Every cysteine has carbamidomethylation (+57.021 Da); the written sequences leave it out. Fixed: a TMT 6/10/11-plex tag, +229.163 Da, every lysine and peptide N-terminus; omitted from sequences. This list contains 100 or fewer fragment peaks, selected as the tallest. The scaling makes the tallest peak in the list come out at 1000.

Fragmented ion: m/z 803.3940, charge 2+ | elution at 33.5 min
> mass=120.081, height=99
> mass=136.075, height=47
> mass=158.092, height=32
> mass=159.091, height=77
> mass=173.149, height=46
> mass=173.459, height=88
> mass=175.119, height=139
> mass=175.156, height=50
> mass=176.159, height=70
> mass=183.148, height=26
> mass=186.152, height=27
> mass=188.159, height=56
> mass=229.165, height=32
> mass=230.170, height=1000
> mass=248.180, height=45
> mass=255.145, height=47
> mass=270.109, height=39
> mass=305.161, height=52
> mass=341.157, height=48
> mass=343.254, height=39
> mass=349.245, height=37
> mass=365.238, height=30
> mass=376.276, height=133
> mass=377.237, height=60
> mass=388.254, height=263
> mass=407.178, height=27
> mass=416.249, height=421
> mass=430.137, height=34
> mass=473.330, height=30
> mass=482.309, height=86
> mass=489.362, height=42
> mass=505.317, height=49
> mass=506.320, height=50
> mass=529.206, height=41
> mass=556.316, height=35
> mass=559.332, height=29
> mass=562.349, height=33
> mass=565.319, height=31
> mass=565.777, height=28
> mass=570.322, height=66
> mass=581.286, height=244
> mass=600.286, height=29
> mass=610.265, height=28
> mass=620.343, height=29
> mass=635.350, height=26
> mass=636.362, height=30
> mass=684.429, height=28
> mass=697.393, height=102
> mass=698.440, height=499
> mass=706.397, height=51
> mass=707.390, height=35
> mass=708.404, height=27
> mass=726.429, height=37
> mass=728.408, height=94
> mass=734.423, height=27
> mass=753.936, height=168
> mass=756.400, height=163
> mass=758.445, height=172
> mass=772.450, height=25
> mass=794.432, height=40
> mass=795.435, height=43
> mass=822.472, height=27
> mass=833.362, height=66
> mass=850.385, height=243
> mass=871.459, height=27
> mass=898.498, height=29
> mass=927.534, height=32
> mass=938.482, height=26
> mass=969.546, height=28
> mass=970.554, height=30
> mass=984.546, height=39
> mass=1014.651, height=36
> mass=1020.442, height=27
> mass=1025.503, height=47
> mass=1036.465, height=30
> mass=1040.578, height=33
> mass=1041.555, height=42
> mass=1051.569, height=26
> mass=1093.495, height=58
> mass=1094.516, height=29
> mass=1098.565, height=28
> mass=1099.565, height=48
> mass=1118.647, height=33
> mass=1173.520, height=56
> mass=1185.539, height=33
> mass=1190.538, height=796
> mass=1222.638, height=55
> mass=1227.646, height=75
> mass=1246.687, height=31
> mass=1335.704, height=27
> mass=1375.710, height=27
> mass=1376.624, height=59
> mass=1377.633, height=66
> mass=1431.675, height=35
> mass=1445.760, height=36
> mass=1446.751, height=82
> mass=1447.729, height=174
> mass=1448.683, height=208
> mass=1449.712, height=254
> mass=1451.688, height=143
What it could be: {"WPGWPGDCVFR": 0.99}
Elemental formula: C73[13C]4H105N18[15N]O17S; Theoretical neutral mass: 1604.7761 Da; Share of listed intensity explained: 48%; Bonds covered: 7 of 10; Measured neutral mass: 1604.773 Da; Residues the ladder does not order: P5-D7, V9-F10
Identified fragments:
ion	m/z
immonium F	120.081
y1-NH3	158.092
immonium W	159.091
y1	175.119
tag ion	230.170
int PGD	270.109
y2-NH3	305.161
a1	388.254
b1	416.249
int PGDC	430.137
int PGDCV	529.206
b3	570.322
y4	581.286
int PGWPGD	610.265
a4	728.408
b4	756.400
y7-NH3	833.362
y7	850.385
b7	1025.503
y8	1036.465
y9	1093.495
y10-NH3	1173.520
b8	1185.539
y10	1190.538
b10	1431.675

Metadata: Sample source (organism): Arabidopsis thaliana. Conditions of this sample: material: seedling. The digestion used trypsin. Recorded with HCD fragmentation (instrument: Q Exactive).